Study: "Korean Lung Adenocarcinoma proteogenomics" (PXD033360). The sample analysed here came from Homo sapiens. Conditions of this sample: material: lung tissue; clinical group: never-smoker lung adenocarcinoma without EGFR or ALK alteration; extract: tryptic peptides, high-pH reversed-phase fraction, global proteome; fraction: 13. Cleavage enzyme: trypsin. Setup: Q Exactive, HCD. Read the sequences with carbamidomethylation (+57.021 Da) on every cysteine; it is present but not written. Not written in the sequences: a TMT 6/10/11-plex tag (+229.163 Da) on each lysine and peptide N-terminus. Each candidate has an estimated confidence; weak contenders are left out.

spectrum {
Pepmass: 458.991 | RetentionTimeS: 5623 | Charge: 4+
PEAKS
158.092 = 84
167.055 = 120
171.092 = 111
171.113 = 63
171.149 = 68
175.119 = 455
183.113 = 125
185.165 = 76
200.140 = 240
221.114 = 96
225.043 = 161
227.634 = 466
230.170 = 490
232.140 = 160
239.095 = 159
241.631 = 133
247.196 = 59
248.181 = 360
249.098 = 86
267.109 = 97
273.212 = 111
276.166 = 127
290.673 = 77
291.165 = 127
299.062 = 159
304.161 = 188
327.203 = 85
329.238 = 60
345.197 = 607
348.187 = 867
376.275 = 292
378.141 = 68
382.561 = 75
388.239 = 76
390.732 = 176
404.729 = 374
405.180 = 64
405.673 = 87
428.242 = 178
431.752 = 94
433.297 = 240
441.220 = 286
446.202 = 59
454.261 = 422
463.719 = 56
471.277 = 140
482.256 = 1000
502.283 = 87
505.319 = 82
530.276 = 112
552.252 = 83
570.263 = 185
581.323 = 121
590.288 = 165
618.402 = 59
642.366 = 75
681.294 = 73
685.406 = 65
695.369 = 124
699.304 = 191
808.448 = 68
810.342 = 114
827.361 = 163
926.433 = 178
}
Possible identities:
1. DHVNLVVQEEHER, high
Backbone bonds with an ion: 12 of 12; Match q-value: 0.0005; Species: Homo sapiens; Neutral mass: 1831.935 Da
Ions assigned:
158.092 y1-17
175.119 y1
221.114 y3^2
230.170 cleaved tag
241.631 b2^2
249.098 int EH-18
267.109 int EH
291.165 b3^2
304.161 y2
327.203 int VNL
345.197 b1
348.187 b4^2
404.729 b5^2
405.180 y6-18^2
405.673 y6-17^2
441.220 y3
454.261 b6^2
463.719 y7^2
482.256 b2
552.252 y4-18
570.263 y4
581.323 b3
681.294 y5-18
695.369 b4
699.304 y5
808.448 b5
810.342 y6-17
827.361 y6
926.433 y7